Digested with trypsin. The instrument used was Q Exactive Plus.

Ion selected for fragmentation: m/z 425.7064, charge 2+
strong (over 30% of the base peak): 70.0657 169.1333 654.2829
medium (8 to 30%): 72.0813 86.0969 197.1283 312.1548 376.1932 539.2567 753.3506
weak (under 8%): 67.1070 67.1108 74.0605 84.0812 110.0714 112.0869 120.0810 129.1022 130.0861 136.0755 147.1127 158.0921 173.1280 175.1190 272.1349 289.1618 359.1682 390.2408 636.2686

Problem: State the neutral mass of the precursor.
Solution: 849.398 Da; that is (m/z − 1.00728) times 2.

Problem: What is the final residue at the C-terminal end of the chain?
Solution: Arginine [R].

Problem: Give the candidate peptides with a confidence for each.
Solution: PVDYSGGR
Confidence: confident, 99%

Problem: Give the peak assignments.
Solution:
70.07 immonium P
169.13 a2
654.28 y6
539.26 y5
753.35 y7
197.13 b2
312.15 b3
376.19 y4
72.08 immonium V
136.08 immonium Y
175.12 y1
289.16 y3
359.17 y4-NH3
158.09 y1-NH3
636.27 y6-H2O
272.13 y3-NH3
112.09 immonium R-NH3

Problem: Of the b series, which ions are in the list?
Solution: b2 and b3.

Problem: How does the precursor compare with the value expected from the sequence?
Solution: That is an error of +0.2 ppm, since the calculated m/z is 425.7063.